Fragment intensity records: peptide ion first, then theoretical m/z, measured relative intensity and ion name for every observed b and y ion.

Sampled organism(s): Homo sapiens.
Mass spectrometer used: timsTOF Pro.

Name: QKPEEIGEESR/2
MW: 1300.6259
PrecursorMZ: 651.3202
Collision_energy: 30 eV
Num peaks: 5
520.236 844 y4
577.258 476 y5
690.342 999 y6
819.384 595 y7
1045.480 928 y9

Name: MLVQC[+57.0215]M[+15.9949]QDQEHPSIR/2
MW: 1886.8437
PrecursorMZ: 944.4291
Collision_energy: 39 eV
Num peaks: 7
344.200 588 b3
472.259 999 b4
472.288 544 y4
609.347 400 y5
779.325 677 b6
1109.533 710 y9
1256.569 644 y10

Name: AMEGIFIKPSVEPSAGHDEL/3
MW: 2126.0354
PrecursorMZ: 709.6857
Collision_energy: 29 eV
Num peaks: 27
332.127 604 b3
389.149 638 b4
413.190 999 y8++
502.233 928 b5
513.230 652 y4
570.252 295 y5
587.320 471 b11++
619.288 466 y12++
641.289 433 y6
649.301 347 b6
651.842 452 b12++
683.336 266 y13++
728.321 323 y7
739.878 500 y14++
743.884 714 b14++
762.385 385 b7
813.412 799 y15++
825.374 452 y8
869.954 357 y16++
890.480 152 b8
898.465 357 y17++
954.416 200 y9
962.986 937 y18++
1074.565 224 b10
1173.634 224 b11
1237.570 347 y12
1302.676 119 b12

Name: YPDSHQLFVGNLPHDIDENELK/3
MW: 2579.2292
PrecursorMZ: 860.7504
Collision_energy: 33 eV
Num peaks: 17
600.241 644 b5
605.291 843 y10++
629.796 488 b11++
632.325 148 y5
661.833 674 y11++
686.338 896 b12++
728.300 992 b6
747.352 644 y6
747.365 880 y13++
841.384 148 b7
860.436 696 y7
870.434 777 y15++
917.450 562 b16++
975.463 777 y8
1087.521 733 b9
1103.050 999 y19++
1209.575 244 y10

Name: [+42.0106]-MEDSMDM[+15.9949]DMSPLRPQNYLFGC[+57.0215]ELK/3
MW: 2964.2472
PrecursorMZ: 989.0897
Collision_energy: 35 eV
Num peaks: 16
418.128 601 b3
505.160 245 b4
549.270 217 y4
636.200 740 b5
751.227 224 b6
753.360 433 y6
762.885 447 y12++
866.444 594 y7
867.953 810 y14++
911.469 734 y15++
1034.503 391 y17++
1108.021 852 y18++
1144.330 280 b9
1231.055 999 y20++
1274.571 363 y21++
1368.662 314 y11

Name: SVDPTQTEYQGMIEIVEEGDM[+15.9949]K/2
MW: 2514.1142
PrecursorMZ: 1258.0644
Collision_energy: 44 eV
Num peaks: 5
500.235 207 b5
595.239 245 y5
823.350 999 y7
936.434 886 y8
1065.477 659 y9

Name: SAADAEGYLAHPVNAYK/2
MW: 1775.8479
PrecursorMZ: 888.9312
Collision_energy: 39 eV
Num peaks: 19
310.176 732 y2
345.140 590 b4
381.213 716 y3
416.178 425 b5
495.256 330 y4
545.220 732 b6
594.325 519 y5
602.242 252 b7
691.377 944 y6
765.305 724 b8
828.436 535 y7
878.389 551 b9
899.473 999 y8
949.426 771 b10
1012.557 433 y9
1086.485 260 b11
1175.621 401 y10
1396.649 71 b14
1630.750 393 b16

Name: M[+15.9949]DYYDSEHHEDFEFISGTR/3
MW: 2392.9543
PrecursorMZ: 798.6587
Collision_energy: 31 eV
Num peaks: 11
420.220 799 y4
426.133 855 b3
533.304 607 y5
589.196 639 b4
680.373 352 y6
704.223 599 b5
845.876 943 y14++
903.390 583 y15++
956.484 192 y8
984.922 999 y16++
1123.967 703 y18++

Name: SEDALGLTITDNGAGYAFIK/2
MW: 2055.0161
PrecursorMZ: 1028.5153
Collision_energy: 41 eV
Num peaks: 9
403.146 763 b4
407.265 845 y3
516.230 699 b5
573.251 966 b6
641.366 390 y5
686.336 455 b7
698.387 699 y6
1156.563 999 y11
1269.647 317 y12

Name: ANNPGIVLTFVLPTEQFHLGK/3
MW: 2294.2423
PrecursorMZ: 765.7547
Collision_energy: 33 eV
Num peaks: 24
300.130 535 b3
397.183 344 b4
454.204 170 b5
454.277 551 y4
528.777 999 y9++
567.289 551 b6
585.319 199 y10++
601.346 514 y5
666.357 307 b7
708.388 344 y12++
729.404 377 y6
758.912 501 y13++
779.441 216 b8
815.454 406 y14++
858.447 37 y7
864.988 282 y15++
950.041 203 y17++
959.495 352 y8
998.567 427 y18++
1027.557 170 b10
1055.588 199 y19++
1056.547 697 y9
1169.631 228 y10
1629.900 195 y14

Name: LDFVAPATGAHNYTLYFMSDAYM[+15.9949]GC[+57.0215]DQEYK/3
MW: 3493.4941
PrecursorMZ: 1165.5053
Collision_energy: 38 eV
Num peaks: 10
475.255 524 b4
567.277 951 y4
807.299 902 y13++
867.928 689 b16++
899.356 999 y7
1046.392 902 y8
1143.530 951 b21++
1225.062 795 b22++
1312.032 466 y21++
1395.519 669 y11